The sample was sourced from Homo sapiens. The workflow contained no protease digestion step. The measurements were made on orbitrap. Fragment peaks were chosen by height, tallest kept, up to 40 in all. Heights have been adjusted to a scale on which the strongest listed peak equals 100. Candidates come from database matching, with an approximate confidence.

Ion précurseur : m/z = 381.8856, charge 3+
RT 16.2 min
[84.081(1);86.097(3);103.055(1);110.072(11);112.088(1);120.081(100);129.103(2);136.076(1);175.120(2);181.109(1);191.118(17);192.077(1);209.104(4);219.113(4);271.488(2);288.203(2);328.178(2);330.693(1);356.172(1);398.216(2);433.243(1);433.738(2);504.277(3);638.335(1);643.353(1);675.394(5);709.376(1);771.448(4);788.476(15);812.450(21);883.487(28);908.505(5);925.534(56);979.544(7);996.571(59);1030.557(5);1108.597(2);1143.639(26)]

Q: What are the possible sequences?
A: FAHKRSERL
Confidence: 0.99
Competing matches: none close

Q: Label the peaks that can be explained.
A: [(84.081, "imm. K-NH3"), (86.097, "imm. L/I"), (110.072, "imm. H"), (112.088, "imm. R-NH3"), (120.081, "imm. F"), (181.109, "AH-CO internal"), (191.118, "a2"), (209.104, "AH internal"), (219.113, "b2"), (288.203, "y2"), (328.178, "a3"), (330.693, "y5++"), (356.172, "b3"), (504.277, "y4"), (643.353, "y5-NH3"), (771.448, "y6-NH3"), (788.476, "y6"), (908.505, "y7-NH3"), (925.534, "y7"), (979.544, "y8-NH3"), (996.571, "y8"), (1143.639, "prec")]

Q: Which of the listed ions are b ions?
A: b2 and b3.

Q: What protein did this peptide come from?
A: DNA-dependent protein kinase catalytic subunit (PRKDC, P78527), residues 2680 to 2688.

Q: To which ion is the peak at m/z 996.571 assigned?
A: That peak, m/z 996.571, is y8: the last 8 residues (AHKRSERL), charge 1+.